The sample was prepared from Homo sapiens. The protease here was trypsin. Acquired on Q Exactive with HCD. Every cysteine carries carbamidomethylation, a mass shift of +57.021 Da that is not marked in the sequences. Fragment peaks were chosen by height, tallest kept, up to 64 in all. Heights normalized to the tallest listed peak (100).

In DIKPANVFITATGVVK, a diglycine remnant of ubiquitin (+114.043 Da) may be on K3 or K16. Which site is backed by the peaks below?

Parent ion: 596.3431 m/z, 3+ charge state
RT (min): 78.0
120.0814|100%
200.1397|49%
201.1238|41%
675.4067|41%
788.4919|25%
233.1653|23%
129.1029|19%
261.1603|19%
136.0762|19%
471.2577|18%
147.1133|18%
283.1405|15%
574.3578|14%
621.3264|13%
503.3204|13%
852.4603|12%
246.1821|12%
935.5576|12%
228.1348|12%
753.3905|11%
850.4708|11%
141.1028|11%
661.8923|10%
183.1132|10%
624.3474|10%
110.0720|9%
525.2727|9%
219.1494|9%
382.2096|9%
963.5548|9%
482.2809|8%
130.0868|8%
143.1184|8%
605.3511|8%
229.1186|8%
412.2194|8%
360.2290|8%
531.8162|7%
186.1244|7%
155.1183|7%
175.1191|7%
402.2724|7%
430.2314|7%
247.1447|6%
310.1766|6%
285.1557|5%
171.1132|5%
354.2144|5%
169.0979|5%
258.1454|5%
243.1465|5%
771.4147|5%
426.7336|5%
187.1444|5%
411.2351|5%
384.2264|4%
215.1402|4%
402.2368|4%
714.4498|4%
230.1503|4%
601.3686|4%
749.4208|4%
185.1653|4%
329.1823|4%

The answer is K3, corresponding to DIK[GG]PANVFITATGVVK. K3, not K16, is consistent with b3 at 471.2577, y7 at 675.4067 and y8 at 788.4919.

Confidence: 99%
Interpreted peaks: 120.0814 -> Imm-F; 201.1238 -> a2; 675.4067 -> y7; 788.4919 -> y8; 233.1653 -> FI-CO internal; 129.1029 -> y1-H2O; 261.1603 -> FI internal; 471.2577 -> b3; 147.1133 -> y1; 283.1405 -> PAN internal; 574.3578 -> y6; 503.3204 -> y5; 852.4603 -> b7; 246.1821 -> y2; 935.5576 -> y9; 753.3905 -> b6; 141.1028 -> PA-CO internal; 219.1494 -> VF-CO internal; 382.2096 -> PANV internal; 130.0868 -> y1-NH3; 229.1186 -> b2; 360.2290 -> VFI internal; 402.2724 -> y4; 247.1447 -> VF internal; 285.1557 -> ANV internal; 169.0979 -> PA internal; 258.1454 -> TGV internal; 771.4147 -> b14^2; 426.7336 -> b7^2; 187.1444 -> IT-CO internal; 411.2351 -> K[GG]PA internal; 215.1402 -> IT internal; 329.1823 -> ATGV internal